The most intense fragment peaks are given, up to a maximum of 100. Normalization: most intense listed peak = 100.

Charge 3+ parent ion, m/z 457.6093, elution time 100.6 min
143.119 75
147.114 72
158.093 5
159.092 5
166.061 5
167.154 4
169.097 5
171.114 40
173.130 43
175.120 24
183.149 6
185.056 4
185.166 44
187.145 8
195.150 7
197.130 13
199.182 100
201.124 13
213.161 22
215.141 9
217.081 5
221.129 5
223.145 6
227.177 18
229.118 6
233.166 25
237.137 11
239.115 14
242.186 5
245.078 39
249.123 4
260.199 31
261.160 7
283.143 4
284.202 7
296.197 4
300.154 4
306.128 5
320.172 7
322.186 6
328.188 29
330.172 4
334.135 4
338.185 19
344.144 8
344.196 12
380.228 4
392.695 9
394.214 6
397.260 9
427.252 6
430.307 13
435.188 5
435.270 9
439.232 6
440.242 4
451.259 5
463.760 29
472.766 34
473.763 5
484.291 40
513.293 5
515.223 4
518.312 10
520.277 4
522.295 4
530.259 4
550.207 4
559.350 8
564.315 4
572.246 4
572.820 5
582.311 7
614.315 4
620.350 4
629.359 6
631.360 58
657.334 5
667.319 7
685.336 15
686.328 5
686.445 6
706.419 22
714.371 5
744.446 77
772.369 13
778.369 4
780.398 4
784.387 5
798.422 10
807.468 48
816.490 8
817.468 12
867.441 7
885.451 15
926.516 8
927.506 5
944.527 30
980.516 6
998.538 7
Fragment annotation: 147.114: y1, 260.199: y2, 187.145: y3++, 430.307: y4, 559.350: y5, 706.419: y6, 807.468: y7, 944.527: y8, 472.766: y8++, 572.820: y10++, 227.177: b2, 998.538: b9, 242.186: y2-H2O, 926.516: y8-H2O, 927.506: y8-NH3, 463.760: y8-H2O++, 513.293: y9-H2O++, 564.315: y10-NH3++, 199.182: a2, 320.172: internal-TVH-H2O, 338.185: internal-TVH, 435.188: internal-TFEG, 439.232: internal-TVHT
Candidate peptides:
1) LLTVHTFEGLLK | 99%
Monoisotopic mass: 1369.7969 Da
Error: +6.7 ppm
Intensity explained: 34%
Protein match: BTB domain-containing protein (101745828, A0A8R1WIX2)
Protein's organism: Bombyx mori
Measured neutral mass: 1369.806 Da
Order taken from the database: T3-V4

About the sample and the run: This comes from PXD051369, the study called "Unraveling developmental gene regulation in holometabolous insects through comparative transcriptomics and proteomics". Biological source: Bombyx mori. Sample details: material: whole animal; time: egg, freshly laid (white); stage: egg. The enzyme used for digestion was trypsin. The instrument was Orbitrap Exploris 480, and the fragmentation method was HCD.